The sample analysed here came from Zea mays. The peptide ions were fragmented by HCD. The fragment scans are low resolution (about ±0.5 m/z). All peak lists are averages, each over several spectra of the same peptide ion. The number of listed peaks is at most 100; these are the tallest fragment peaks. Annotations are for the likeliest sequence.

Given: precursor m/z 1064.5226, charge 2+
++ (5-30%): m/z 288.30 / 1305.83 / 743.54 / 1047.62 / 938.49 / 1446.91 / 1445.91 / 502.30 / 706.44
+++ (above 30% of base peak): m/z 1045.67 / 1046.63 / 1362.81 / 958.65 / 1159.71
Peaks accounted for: y2 = 288.30; y6 = 743.54; y8 = 958.65; y9 = 1045.67; y11 = 1305.83; y12 = 1362.81; y9 isotope = 1046.63
Best candidate: VFEQDM[Oxidation]GFLSSQNEVLLR (confidence 0.90)
PTMs: oxidation on M6
Formula: C93H146N24O31S
Intensity explained: 71%
Bonds covered: 6 of 17
Residues the ladder does not order: V1-M6, F8-L9, S11-Q12, N13-L16, L17-R18